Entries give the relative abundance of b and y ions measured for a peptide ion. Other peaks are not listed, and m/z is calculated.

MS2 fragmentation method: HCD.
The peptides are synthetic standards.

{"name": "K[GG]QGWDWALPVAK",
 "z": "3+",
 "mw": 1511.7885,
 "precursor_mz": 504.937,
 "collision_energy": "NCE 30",
 "mass_to_charge": [147.113, 207.639, 218.150, 264.181, 317.218, 371.204, 392.739, 414.271, 428.225, 458.209, 527.355, 598.392, 614.305, 729.331, 784.472, 899.499, 915.411, 986.448],
 "intensity": [6, 12, 21, 6, 3, 19, 5, 100, 4, 6, 52, 80, 11, 52, 18, 7, 12, 20],
 "ion": ["y1", "y4 2+", "y2", "y5 2+", "y3", "b2", "y7 2+", "y4", "b3", "b6 2+", "y5", "y6", "b4", "b5", "y7", "y8", "b6", "b7"]}

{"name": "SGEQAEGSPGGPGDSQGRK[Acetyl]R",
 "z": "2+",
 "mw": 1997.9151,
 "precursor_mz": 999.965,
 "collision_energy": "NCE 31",
 "mass_to_charge": [175.119, 345.224, 473.199, 550.284, 602.242, 627.321, 670.837, 699.348, 746.295, 763.869, 773.438, 799.388, 863.417, 957.391, 1226.492],
 "intensity": [18, 5, 6, 4, 3, 25, 8, 94, 11, 5, 100, 9, 27, 4, 20],
 "ion": ["y1", "y2", "b5", "y10 2+", "b6", "y12 2+", "y13 2+", "y14 2+", "b8", "y15 2+", "y6", "y16 2+", "y17 2+", "b11", "b14"]}

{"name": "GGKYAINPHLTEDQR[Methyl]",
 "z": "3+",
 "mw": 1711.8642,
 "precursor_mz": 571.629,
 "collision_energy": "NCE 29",
 "mass_to_charge": [136.074, 189.135, 243.145, 317.193, 352.690, 388.201, 406.208, 432.220, 456.730, 469.746, 477.246, 505.257, 526.288, 561.263, 562.278, 576.812, 590.330, 618.820, 641.333, 654.339, 662.310, 698.846, 704.373, 735.870, 775.394, 801.425, 912.453, 938.484, 1009.506, 1123.549],
 "intensity": [8, 2, 16, 100, 1, 14, 28, 7, 22, 29, 12, 58, 12, 9, 26, 5, 15, 23, 2, 65, 54, 42, 17, 98, 52, 8, 14, 2, 31, 6],
 "ion": ["immonium Y", "y1", "b3", "y2", "b7 2+", "y6 2+", "b4", "y3", "y7 2+", "b9 2+", "b5", "y8 2+", "b10 2+", "y4", "y9 2+", "b11 2+", "b6", "y10 2+", "b12 2+", "y11 2+", "y5", "b13 2+", "b7", "y12 2+", "y6", "b8", "y7", "b9", "y8", "y9"]}

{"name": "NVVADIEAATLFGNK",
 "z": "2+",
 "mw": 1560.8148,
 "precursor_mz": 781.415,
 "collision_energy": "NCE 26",
 "mass_to_charge": [147.113, 214.119, 261.156, 313.187, 318.177, 384.224, 465.246, 499.251, 578.330, 612.335, 674.859, 679.377, 741.378, 750.414, 812.415, 821.452, 883.452, 950.494, 984.500, 1063.578, 1178.605, 1244.652, 1249.642, 1348.711],
 "intensity": [4, 100, 4, 75, 19, 17, 22, 22, 10, 15, 10, 22, 8, 23, 6, 31, 4, 60, 2, 22, 41, 1, 77, 54],
 "ion": ["y1", "b2", "y2", "b3", "y3", "b4", "y4", "b5", "y5", "b6", "y13 2+", "y6", "b7", "y7", "b8", "y8", "b9", "y9", "b10", "y10", "y11", "b12", "y12", "y13"]}

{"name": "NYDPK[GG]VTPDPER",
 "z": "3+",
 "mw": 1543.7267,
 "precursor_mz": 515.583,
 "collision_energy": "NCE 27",
 "mass_to_charge": [175.119, 278.114, 307.151, 357.674, 366.669, 393.140, 401.214, 416.203, 466.727, 516.241, 528.278, 576.804, 613.294, 634.318, 714.342, 715.849, 732.331, 813.410, 831.400, 932.447, 1055.548],
 "intensity": [4, 25, 35, 12, 1, 11, 75, 2, 4, 10, 4, 54, 100, 16, 38, 3, 5, 16, 6, 3, 1],
 "ion": ["y1", "b2", "y5 2+", "y6 2+", "b5 2+", "b3", "y3", "b6 2+", "b7 2+", "y4", "y8 2+", "y9 2+", "y5", "y10 2+", "y6", "y11 2+", "b5", "y7", "b6", "b7", "y8"]}

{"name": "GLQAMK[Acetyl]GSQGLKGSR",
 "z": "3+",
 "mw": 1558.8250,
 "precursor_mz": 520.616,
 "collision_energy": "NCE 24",
 "mass_to_charge": [171.113, 299.171, 309.190, 319.172, 370.208, 416.735, 445.246, 447.267, 501.249, 530.299, 595.819, 617.373, 631.338, 671.354, 695.367, 889.485],
 "intensity": [12, 14, 1, 2, 7, 2, 34, 1, 3, 33, 46, 1, 100, 3, 41, 3],
 "ion": ["b2", "b3", "y6 2+", "y3", "b4", "y8 2+", "y9 2+", "y4", "b5", "y10 2+", "y11 2+", "y6", "y12 2+", "b6", "y13 2+", "y9"]}

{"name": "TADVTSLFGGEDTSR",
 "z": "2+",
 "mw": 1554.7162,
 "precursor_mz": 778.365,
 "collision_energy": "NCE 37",
 "mass_to_charge": [173.092, 175.119, 262.151, 288.119, 363.199, 387.187, 478.226, 488.235, 575.267, 607.268, 664.290, 721.311, 868.380, 981.464, 1068.496, 1169.543, 1268.612, 1383.639],
 "intensity": [33, 15, 6, 100, 45, 11, 13, 3, 2, 3, 13, 63, 78, 25, 46, 51, 7, 8],
 "ion": ["b2", "y1", "y2", "b3", "y3", "b4", "y4", "b5", "b6", "y5", "y6", "y7", "y8", "y9", "y10", "y11", "y12", "y13"]}

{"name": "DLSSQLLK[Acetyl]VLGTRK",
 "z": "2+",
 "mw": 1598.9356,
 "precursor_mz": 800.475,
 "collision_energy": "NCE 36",
 "mass_to_charge": [147.113, 229.118, 303.214, 316.150, 403.182, 404.262, 422.274, 461.283, 478.816, 531.241, 535.358, 574.367, 642.904, 644.325, 673.436, 686.420, 742.962, 757.409, 843.541, 927.515, 956.625, 1069.709, 1197.768, 1284.800, 1371.832],
 "intensity": [3, 45, 5, 24, 2, 8, 2, 49, 2, 14, 4, 49, 7, 17, 67, 10, 1, 5, 87, 2, 100, 67, 23, 23, 22],
 "ion": ["y1", "b2", "y2", "b3", "b4", "y3", "y7 2+", "y4", "y8 2+", "b5", "y9 2+", "y5", "y11 2+", "b6", "y6", "y12 2+", "y13 2+", "b7", "y7", "b8", "y8", "y9", "y10", "y11", "y12"]}

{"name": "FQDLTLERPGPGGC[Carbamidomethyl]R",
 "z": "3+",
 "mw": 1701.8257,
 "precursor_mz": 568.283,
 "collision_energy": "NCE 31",
 "mass_to_charge": [175.119, 276.134, 391.161, 392.171, 428.714, 493.235, 549.777, 600.301, 656.843, 700.320, 714.357, 778.386],
 "intensity": [2, 14, 11, 2, 7, 7, 14, 35, 30, 8, 100, 11],
 "ion": ["y1", "b2", "b3", "y3", "y8 2+", "y9 2+", "y10 2+", "y11 2+", "y12 2+", "y7", "y13 2+", "y14 2+"]}

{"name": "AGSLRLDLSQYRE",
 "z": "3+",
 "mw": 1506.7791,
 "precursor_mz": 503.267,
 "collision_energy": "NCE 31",
 "mass_to_charge": [129.066, 148.060, 216.098, 298.145, 304.162, 341.661, 357.201, 413.743, 457.259, 467.225, 485.283, 590.309, 595.283, 598.367, 646.852, 680.870, 682.315, 690.367, 713.394, 718.878, 795.400, 826.478, 910.427, 913.510],
 "intensity": [17, 10, 9, 2, 5, 6, 4, 2, 2, 34, 4, 9, 32, 2, 16, 3, 39, 68, 34, 100, 9, 13, 2, 4],
 "ion": ["b2", "y1", "b3", "y4 2+", "y2", "y5 2+", "b7 2+", "b8 2+", "b9 2+", "y3", "b5", "y9 2+", "y4", "b6", "y10 2+", "b12 2+", "y5", "y11 2+", "b7", "y12 2+", "y6", "b8", "y7", "b9"]}